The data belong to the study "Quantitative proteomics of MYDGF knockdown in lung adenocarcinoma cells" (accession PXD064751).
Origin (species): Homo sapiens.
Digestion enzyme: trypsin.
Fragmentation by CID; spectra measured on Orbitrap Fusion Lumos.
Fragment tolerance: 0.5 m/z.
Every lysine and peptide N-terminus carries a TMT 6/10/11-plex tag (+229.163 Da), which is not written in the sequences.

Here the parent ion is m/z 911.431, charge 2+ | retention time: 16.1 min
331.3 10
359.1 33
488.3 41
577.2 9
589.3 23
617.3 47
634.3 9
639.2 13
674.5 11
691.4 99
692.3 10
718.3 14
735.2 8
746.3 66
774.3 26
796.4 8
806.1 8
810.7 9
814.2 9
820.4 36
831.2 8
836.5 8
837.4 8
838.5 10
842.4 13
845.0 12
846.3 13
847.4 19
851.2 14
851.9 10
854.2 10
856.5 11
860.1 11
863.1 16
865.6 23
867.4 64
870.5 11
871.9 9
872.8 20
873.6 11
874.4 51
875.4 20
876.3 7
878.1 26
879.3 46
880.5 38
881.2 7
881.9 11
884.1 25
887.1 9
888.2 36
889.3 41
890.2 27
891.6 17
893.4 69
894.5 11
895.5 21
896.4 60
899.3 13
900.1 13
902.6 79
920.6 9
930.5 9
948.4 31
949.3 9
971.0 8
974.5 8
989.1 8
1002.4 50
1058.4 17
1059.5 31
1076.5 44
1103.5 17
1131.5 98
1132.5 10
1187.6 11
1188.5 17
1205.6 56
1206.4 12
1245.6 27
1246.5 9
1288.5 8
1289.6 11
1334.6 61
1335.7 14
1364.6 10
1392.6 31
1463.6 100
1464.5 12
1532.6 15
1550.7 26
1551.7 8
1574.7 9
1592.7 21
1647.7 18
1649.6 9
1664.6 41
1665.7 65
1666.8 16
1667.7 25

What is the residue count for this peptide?
Number of residues: 14.

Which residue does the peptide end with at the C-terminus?
R (arginine).

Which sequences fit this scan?
EEEEQQEGGFASPR
ID confidence: very high, 99%

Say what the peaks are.
577.2 y5, 634.3 y6, 691.4 y7, 820.4 y8, 948.4 y9, 1076.5 y10, 1205.6 y11, 1334.6 y12, 1463.6 y13, 488.3 b2, 617.3 b3, 746.3 b4, 874.4 b5, 1002.4 b6, 1131.5 b7, 1188.5 b8, 1245.6 b9, 1392.6 b10, 1550.7 b12, 1647.7 b13, 930.5 y9-18, 1187.6 y11-18, 856.5 b5-18, 1532.6 b12-18, 331.3 a1, 589.3 a3, 718.3 a4, 974.5 a6, 1103.5 a7, 1364.6 a10, 359.1 y3 or b1, 902.6 parent-18^2, 692.3 y7 M+1, 875.4 b5 M+1, 949.3 y9 M+1, 1132.5 b7 M+1, 1206.4 y11 M+1, 1246.5 b9 M+1, 1335.7 y12 M+1, 1464.5 y13 M+1, 1551.7 b12 M+1

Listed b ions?
b2, b3, b4, b5, b6, b7, b8, b9, b10, b12 and b13.

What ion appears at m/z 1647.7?
m/z 1647.7 represents b13, namely the first 13 residues (EEEEQQEGGFASP), charge 1+.

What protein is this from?
E3 ubiquitin-protein ligase UHRF1 (UHRF1, Q96T88), residues 628 to 641.

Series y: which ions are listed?
y5, y6, y7, y8, y9, y10, y11, y12 and y13.